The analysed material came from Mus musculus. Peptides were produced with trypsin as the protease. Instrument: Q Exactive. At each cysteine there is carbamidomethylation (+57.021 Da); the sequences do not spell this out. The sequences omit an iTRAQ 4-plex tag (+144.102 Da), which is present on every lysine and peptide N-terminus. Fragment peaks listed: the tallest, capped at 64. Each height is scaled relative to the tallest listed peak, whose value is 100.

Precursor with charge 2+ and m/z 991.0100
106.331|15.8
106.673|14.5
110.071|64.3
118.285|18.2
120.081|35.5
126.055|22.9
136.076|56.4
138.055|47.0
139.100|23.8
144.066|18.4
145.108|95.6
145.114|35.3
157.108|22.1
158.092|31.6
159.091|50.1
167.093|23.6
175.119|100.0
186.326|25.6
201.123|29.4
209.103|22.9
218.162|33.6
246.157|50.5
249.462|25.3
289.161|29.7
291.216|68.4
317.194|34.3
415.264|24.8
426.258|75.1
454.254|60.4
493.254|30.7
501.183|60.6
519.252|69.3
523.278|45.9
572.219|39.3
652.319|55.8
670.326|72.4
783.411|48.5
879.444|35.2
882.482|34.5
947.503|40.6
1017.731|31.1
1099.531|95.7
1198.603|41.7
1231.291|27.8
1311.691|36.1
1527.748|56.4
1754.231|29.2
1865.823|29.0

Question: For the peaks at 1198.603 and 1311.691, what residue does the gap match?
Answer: The gap amounts to 113.088; the matching residue is leucine or isoleucine (L/I) at residue mass 113.084.

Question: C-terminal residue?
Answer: Arginine, i.e. R.

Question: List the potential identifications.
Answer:
1. TAHSELVGYWTVGFGGR [99%]

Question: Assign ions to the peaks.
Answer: 110.071 (immonium H), 120.081 (immonium F), 136.076 (immonium Y), 145.108 (whole tag), 157.108 (y1-18), 158.092 (y1-17), 159.091 (immonium W), 175.119 (y1), 201.123 (TV internal), 209.103 (AH internal), 218.162 (a1), 246.157 (b1), 289.161 (y3), 317.194 (b2), 426.258 (a3), 454.254 (b3), 493.254 (y5), 523.278 (b4-18), 652.319 (b5-18), 670.326 (b5), 783.411 (b6), 879.444 (y8), 882.482 (b7), 1099.531 (y10), 1198.603 (y11), 1311.691 (y12), 1527.748 (y14)

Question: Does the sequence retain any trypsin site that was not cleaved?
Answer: None were missed.

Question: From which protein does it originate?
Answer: Nipsnap homolog 3A (Nipsnap3a, B1AWZ3), residues 64 to 80.

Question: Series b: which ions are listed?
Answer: b1, b2, b3, b5, b6 and b7.

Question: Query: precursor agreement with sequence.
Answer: The calculated m/z is 991.0060, so the error is +4.0 ppm.